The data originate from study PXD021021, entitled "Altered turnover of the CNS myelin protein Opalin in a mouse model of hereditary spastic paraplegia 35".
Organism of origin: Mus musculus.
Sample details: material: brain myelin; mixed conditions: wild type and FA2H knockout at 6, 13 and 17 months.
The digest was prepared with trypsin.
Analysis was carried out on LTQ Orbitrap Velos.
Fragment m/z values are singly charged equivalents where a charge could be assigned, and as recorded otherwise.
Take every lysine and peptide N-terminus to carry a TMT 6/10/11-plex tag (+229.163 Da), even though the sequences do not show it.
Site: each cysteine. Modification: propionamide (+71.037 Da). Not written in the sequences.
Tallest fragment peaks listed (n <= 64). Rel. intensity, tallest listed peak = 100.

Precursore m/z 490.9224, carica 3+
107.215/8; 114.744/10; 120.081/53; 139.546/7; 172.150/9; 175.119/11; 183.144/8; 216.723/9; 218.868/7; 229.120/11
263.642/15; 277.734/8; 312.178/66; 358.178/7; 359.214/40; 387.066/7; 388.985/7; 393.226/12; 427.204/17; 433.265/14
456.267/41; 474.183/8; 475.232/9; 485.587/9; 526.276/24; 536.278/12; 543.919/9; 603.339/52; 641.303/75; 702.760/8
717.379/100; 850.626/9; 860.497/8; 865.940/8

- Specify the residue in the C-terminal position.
  Residue: arginine (R).

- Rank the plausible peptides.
    EPFNIDVDHR (0.99)

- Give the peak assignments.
  175.119: y1
312.178: y2
427.204: y3
526.276: y4
263.642: y4^2
641.303: y5
359.214: b1
456.267: b2
603.339: b3
717.379: b4
229.120: internal ID
120.081: imm F

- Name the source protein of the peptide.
  Contactin-associated protein-like 2 (Cntnap2, Q9CPW0), residues 1097 to 1106.

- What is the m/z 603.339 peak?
  The peak at m/z 603.339 is assigned to b3, which represents the first 3 residues (EPF), charge 1+.

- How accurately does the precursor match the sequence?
  That is an error of -0.8 ppm, since the calculated m/z is 490.9228.